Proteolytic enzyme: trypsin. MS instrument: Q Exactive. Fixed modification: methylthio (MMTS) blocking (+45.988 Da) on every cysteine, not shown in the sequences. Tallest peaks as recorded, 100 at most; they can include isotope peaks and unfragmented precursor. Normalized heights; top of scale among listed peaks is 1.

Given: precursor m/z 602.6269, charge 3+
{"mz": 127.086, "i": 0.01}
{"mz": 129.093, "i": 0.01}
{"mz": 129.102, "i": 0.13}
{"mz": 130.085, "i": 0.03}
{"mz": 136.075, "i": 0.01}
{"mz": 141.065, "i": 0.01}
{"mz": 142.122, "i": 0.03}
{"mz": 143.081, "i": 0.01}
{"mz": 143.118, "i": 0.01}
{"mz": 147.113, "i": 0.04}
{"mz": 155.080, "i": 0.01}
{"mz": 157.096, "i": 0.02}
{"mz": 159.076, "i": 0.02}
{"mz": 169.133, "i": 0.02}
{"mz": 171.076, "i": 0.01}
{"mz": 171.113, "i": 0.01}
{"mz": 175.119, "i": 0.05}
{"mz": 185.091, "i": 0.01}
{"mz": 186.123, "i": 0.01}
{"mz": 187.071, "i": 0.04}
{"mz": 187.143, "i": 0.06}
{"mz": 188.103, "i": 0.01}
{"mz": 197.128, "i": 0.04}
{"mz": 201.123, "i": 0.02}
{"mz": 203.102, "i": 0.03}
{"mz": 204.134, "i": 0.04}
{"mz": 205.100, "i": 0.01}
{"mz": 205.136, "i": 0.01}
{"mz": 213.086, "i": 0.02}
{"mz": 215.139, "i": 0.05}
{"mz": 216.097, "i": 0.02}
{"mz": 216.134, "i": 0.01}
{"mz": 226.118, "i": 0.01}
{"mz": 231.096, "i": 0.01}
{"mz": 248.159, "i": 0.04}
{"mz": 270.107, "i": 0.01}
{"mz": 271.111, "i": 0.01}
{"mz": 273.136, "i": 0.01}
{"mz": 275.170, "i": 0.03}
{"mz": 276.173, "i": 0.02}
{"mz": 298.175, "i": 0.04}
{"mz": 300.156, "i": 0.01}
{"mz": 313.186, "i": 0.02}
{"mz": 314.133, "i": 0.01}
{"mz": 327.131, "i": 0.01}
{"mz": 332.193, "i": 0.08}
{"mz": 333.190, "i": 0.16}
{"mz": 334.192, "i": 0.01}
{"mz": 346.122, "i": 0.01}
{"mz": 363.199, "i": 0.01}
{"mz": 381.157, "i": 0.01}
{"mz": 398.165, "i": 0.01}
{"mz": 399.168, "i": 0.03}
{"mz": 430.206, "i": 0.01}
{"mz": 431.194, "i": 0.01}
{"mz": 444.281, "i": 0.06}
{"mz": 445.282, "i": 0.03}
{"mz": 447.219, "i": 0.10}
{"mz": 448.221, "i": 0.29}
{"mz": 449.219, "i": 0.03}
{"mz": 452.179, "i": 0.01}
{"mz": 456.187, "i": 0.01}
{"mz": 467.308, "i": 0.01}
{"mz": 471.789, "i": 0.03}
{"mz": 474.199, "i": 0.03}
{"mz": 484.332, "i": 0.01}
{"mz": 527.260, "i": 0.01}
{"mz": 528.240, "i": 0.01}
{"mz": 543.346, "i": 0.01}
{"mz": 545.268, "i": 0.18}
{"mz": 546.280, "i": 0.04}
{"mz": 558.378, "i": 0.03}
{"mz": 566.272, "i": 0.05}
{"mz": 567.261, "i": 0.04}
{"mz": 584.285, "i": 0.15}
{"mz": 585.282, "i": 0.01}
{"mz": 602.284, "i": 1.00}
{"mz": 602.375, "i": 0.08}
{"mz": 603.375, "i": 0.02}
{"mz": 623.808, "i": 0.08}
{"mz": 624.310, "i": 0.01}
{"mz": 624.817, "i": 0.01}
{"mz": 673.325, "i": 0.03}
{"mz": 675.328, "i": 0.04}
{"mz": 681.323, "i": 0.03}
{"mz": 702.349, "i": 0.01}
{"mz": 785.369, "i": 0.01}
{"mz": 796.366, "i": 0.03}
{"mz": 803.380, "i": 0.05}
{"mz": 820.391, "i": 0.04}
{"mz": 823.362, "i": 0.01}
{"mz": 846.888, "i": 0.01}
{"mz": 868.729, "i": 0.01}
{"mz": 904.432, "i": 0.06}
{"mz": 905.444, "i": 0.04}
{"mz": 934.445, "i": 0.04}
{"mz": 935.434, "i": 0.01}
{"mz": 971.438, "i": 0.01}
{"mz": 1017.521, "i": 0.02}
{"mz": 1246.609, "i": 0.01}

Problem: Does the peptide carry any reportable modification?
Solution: No reportable modification.

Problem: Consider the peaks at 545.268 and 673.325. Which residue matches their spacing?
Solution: The match is glutamine (Q): gap 128.057, residue mass 128.059.

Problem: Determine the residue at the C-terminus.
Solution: R (arginine).

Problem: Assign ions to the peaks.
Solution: 175.119 (y1); 333.190 (y3); 545.268 (y5); 273.136 (y5++); 673.325 (y6); 820.391 (y7); 934.445 (y8); 1246.609 (y11); 623.808 (y11++); 681.323 (y12++); 796.366 (y14++); 846.888 (y15++); 215.139 (b2); 430.206 (y4-H2O); 431.194 (y4-NH3); 216.097 (y4-NH3++); 527.260 (y5-H2O); 528.240 (y5-NH3); 566.272 (y10-H2O++); 197.128 (b2-H2O); 298.175 (b3-H2O); 187.143 (a2); 141.065 (int. TG-H2O); 157.096 (int. PS-CO); 159.076 (int. TG); 185.091 (int. PS); 203.102 (int. TT); 213.086 (int. DP); 216.134 (int. SK); 226.118 (int. QP); 231.096 (int. TE); 313.186 (int. PSK); 314.133 (int. PDT); 346.122 (int. TED); 702.349 (int. PSKNFQ); 334.192 (y3 isotope); 624.310 (y11++ isotope); 624.817 (y11++ 2nd isotope)

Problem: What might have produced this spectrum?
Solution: ITTEDPSKNFQPDTGR
Chance of being right: 0.99

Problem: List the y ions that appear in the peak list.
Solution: y1, y3, y5, y6, y7, y8, y11, y12, y14 and y15.